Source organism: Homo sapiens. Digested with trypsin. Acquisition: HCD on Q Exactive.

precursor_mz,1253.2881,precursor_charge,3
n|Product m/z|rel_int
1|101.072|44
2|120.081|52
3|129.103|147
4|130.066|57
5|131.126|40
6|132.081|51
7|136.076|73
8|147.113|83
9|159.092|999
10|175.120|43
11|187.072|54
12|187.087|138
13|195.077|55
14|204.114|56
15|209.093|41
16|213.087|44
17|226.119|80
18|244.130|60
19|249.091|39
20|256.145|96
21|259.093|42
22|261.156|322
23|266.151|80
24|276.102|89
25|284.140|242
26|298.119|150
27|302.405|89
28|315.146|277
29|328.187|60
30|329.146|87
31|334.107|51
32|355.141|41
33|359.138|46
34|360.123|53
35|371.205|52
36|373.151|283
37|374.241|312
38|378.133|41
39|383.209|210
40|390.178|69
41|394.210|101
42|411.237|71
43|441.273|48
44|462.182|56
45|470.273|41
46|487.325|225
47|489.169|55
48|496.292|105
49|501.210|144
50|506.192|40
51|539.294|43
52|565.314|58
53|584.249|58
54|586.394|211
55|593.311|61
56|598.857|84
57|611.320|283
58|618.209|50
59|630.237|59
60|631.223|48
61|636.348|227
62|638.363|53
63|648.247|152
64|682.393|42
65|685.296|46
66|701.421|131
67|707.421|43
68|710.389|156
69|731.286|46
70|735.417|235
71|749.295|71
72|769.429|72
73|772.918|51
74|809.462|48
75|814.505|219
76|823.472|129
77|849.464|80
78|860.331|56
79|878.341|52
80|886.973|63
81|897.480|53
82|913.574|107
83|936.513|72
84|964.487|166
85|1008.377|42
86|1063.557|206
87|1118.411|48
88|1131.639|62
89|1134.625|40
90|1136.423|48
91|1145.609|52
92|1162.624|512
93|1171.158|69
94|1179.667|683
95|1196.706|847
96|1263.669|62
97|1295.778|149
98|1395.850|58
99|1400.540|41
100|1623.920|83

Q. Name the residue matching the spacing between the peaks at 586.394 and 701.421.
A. The spacing comes out at 115.027. That corresponds to aspartate (D), residue mass 115.027.

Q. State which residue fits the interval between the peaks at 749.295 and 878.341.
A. The spacing comes out at 129.046. That corresponds to glutamate (E), residue mass 129.043.

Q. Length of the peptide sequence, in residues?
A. 32 residues long.

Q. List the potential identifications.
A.
#1 DAWQM[Oxidation]TEEEYTPPAGAK[GG]VNDVVPWVLDVILNK, firm, 99%

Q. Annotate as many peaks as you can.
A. y1 at 147.11 | y2 at 261.16 | y3 at 374.24 | y4 at 487.33 | y5 at 586.39 | y6 at 701.42 | y7 at 814.51 | y8 at 913.57 | y10 at 1196.71 | y10 2+ at 598.86 | y11 at 1295.78 | y14 at 1623.92 | y21 2+ at 1179.67 | b2 at 187.07 | b3 at 373.15 | b4 at 501.21 | b5 at 648.25 | b6 at 749.30 | b7 at 878.34 | b9 at 1136.42 | b11 at 1400.54 | y1-H2O at 129.10 | y2-NH3 at 244.13 | y21-NH3 2+ at 1171.16 | b3-H2O at 355.14 | b5-CH4SO at 584.25 | b5-H2O at 630.24 | b5-NH3 at 631.22 | b6-CH4SO at 685.30 | b6-H2O at 731.29 | b7-H2O at 860.33 | b9-H2O at 1118.41 | int(PAG) at 226.12 | int(M[Oxidation]T) at 249.09 | int(PW-CO) at 256.15 | int(EE) at 259.09 | int(PPA) at 266.15 | int(QM[Oxidation]) at 276.10 | int(PW) at 284.14 | int(WQ) at 315.15 | int(VLD) at 328.19 | int(VND) at 329.15 | int(M[Oxidation]TE-H2O) at 360.12 | int(GAK[GG]) at 371.21 | int(M[Oxidation]TE) at 378.13 | int(VPW) at 383.21 | int(PPAGA) at 394.21 | int(LDVI) at 441.27 | int(WQM[Oxidation]) at 462.18 | int(GAK[GG]V) at 470.27 | int(PWVL) at 496.29 | int(QM[Oxidation]TE) at 506.19 | int(PAGAK[GG]) at 539.29 | int(PWVLD) at 611.32 | int(PPAGAK[GG]) at 636.35 | int(PAGAK[GG]V) at 638.36 | int(PWVLDV) at 710.39 | imm Q at 101.07 | imm Y at 136.08 | imm W at 159.09

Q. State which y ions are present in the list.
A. y1, y2, y3, y4, y5, y6, y7, y8, y10, y11, y14 and y21.

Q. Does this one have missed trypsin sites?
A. No, none.